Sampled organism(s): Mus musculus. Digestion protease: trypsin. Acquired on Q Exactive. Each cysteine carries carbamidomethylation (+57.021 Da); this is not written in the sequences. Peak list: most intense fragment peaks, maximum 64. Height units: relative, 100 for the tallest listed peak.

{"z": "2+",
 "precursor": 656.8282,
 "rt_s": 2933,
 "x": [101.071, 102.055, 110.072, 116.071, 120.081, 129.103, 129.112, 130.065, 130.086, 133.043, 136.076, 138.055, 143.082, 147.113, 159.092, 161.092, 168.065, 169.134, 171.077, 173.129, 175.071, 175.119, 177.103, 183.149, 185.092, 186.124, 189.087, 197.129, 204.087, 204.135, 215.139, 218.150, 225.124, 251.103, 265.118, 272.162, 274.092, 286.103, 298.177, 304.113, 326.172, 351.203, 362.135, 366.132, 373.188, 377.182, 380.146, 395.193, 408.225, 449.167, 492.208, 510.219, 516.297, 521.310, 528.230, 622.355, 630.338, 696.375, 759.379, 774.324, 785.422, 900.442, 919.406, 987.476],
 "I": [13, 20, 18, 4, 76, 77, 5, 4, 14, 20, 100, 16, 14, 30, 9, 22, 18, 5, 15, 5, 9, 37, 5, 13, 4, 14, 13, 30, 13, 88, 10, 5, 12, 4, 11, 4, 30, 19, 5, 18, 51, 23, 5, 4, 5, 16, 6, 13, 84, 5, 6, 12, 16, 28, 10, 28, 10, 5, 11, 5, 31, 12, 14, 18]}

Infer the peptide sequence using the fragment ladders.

Precursor neutral mass is 1311.642 Da (m/z 656.8282, charge state 2+).

Reading from the C-terminal end, the y series starts at water plus a proton (19.018):
y1 147.113: +128.095 = K
y2 204.135: +57.022 = G
y3 351.203: +147.068 = F
y4 408.225: +57.022 = G
y5 521.310: +113.085 = L/I
y6 622.355: +101.045 = T
y7 785.422: +163.067 = Y
y8 900.442: +115.020 = D
y9 987.476: +87.034 = S
From the last y ion to the whole peptide (MH+): 325.17 = a gap that this step does not resolve

b series, N-terminal end first, starting from the mass of a proton (1.007):
b? 225.124: +224.117 = a gap that this step does not resolve
b? 326.172: +101.048 = T
b? 528.230: +202.058 = a gap consistent with A + M, or D + S

That gives <gap 224.117>TSDYTLGFGK; these steps do not settle the rest. Each L may be isoleucine.

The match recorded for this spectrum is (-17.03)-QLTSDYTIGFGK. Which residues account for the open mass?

(-17.03)-QL accounts for the 224.117 gap (calc. 224.116).
The whole peptide comes to 1311.635 Da, against 1311.642 measured.

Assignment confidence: confident, 99%
Peaks accounted for: y1 +K at 147.11, y2 +G at 204.14, y3 +F at 351.20, y4 +G at 408.23, y5 +I at 521.31, y6 +T at 622.36, y7 +Y at 785.42, y8 +D at 900.44, y9 +S at 987.48, b2 +(-17.03)-QL at 225.12, b3 +T at 326.17, b5 +SD at 528.23, y1-H2O at 129.10, y1-NH3 at 130.09, y2-H2O at 186.12, b4-H2O at 395.19, b5-H2O at 510.22, b7-H2O at 774.32, a2 at 197.13, a3 at 298.18, int TS-CO at 161.09, int TS-H2O at 171.08, int TS at 189.09, int LT at 215.14, int YT at 265.12, int TIG at 272.16, int TSD-H2O at 286.10, int TSD at 304.11, int DYT-H2O at 362.14, int SDY at 366.13, int DYT at 380.15, imm. Q at 101.07, imm. F at 120.08, imm. Y at 136.08